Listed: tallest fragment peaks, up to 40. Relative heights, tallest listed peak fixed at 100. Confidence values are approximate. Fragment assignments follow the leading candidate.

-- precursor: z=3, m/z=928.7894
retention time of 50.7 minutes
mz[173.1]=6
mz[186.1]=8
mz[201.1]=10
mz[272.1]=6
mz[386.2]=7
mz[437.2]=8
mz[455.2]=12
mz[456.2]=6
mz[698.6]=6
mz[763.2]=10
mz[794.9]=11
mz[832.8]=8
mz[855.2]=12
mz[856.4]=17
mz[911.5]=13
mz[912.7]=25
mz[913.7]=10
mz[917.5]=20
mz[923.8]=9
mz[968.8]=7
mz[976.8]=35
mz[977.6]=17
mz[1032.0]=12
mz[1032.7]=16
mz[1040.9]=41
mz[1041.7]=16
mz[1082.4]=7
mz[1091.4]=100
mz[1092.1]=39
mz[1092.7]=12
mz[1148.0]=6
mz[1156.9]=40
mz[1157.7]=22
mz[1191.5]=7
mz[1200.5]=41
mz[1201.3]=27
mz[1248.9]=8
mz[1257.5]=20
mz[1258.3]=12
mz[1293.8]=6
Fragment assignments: 173.1 a2; 201.1 b2; 272.1 b3; 386.2 b4; 455.2 b5-H2O; 698.6 y12++; 763.2 y13++; 855.2 y15++; 912.7 y16++; 976.8 y17++; 1032.0 y18-H2O++ or y18-NH3++; 1040.9 y18++; 1091.4 y19++; 1156.9 y20++; 1200.5 y21++; 1257.5 y22++
Candidate sequences:
1) EAANSMTQQDAIELLFRPSFSTAEK: 0.90
Modifications: none
Precursor error: +1.0 ppm
Explained intensity: 55%
Residues the ladder does not order: E1-A2, A11-I12, L14-K25

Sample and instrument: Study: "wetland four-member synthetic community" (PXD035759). The sample: organism: Ruminiclostridium cellulolyticum + Desulfovibrio vulgaris + Methanospirillum hungatei + Methanosaeta concilii; strain: H10 + Hildenborough + JF-1 + GP6; material: cells (quad-culture cell pellet); medium: modified VM medium with 10 g/L cellulose. Digestion protease: trypsin. The peptide ions were fragmented by HCD; the mass spectrometer was LTQ Orbitrap Elite. MS2 resolution: low (0.5 m/z tolerance).